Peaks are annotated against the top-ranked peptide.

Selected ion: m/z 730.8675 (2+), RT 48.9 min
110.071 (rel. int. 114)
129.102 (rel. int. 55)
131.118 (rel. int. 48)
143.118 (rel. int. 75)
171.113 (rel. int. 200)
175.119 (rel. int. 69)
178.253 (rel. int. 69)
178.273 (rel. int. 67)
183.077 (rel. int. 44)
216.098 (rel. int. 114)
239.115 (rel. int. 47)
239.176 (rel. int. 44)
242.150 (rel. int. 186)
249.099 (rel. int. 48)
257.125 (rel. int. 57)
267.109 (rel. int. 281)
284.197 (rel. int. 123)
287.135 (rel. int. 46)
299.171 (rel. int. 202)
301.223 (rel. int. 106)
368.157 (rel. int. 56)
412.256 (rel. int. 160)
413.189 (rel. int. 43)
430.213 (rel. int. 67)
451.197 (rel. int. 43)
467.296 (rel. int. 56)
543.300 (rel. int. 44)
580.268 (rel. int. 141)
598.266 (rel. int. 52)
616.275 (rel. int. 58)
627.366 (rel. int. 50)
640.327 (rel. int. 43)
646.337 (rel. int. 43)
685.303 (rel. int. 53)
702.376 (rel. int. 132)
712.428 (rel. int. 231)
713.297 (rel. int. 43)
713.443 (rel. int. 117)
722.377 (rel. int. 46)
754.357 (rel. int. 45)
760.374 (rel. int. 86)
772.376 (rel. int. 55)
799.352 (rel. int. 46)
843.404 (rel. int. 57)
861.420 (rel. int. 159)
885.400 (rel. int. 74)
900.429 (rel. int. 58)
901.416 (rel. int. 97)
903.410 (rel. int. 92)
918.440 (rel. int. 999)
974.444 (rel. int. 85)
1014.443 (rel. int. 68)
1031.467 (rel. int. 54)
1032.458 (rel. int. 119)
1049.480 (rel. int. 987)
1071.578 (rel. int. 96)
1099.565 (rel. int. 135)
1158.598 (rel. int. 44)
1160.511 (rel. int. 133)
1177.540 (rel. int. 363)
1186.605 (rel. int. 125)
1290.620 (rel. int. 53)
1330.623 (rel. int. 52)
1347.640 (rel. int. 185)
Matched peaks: y7 (646.337); y8 (760.374); y9 (861.420); y10 (918.440); y11 (1049.480); y12 (1177.540); y13 (1290.620); y14 (1347.640); b2 (171.113); b3 (284.197); b4 (412.256); b5 (543.300); b11 (1099.565); b12 (1186.605); y3-H2O (257.125); y9-H2O (843.404); y10-H2O (900.429); y10-NH3 (901.416); y11-H2O (1031.467); y11-NH3 (1032.458); y12-NH3 (1160.511); y12-H2O²⁺ (580.268); y14-NH3 (1330.623); a2 (143.118); a11 (1071.578); TN internal (216.098); LQ internal (242.150); ASQ internal (287.135); GLQ internal (299.171); GLQM internal (430.213)
Putative IDs:
1) IGLQMGTNRGASQAG (0.99)
Modifications: none
Elemental formula: C58H101N21O21S
Intensity explained: 67%
Taxon: Homo sapiens
Measured neutral mass: 1459.720 Da

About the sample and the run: The sample derives from Homo sapiens. Enzyme: none (no digestion step). Dissociation method: HCD.